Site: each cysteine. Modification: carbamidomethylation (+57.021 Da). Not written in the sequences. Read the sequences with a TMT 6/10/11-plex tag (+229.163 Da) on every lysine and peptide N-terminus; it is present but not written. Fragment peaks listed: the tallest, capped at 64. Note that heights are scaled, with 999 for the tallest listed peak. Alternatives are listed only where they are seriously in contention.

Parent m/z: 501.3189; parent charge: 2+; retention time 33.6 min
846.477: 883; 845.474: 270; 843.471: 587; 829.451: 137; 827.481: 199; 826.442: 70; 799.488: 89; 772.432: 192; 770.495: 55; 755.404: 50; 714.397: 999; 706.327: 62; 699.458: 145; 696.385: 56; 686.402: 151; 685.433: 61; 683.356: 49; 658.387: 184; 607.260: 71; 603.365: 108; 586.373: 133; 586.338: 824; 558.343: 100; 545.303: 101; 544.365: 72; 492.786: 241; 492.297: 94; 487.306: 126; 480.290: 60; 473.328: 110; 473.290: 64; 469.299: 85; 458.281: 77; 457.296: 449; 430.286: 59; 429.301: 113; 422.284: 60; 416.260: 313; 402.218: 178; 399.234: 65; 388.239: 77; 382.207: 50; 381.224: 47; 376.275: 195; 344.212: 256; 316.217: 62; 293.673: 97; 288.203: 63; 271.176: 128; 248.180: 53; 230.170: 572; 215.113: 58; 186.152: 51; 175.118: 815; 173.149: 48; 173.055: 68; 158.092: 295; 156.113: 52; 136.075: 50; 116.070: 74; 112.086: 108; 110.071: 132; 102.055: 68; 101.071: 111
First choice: SAVVLAGR (prob. 99%)
Mods: only the fixed ones
Chemical formula: C41[13C]4H81N12[15N]O12
Calculated monoisotopic mass: 1000.6232 Da
Precursor mass error: +0.0 ppm
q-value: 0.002
Source protein: Acyl-CoA synthetase family member 3 (ACSF3, A0ABI7WN92)
Taxon: Felis catus
Residues the ladder does not order: none
Explained peaks:
immonium R-NH3: 112.086
y1-NH3: 158.092
y1: 175.118
y2-NH3: 215.113
tag ion: 230.170
b2: 388.239
y4-NH3: 399.234
y4: 416.260
b3-H2O: 469.299
b3: 487.306
b4: 586.373
y7: 685.433
b5: 699.458
b6: 770.495

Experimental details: The origin of the sample is Felis catus. Recorded for this sample: material: kidney cortex. Digestion: trypsin. Spectrometer: Orbitrap Fusion Lumos.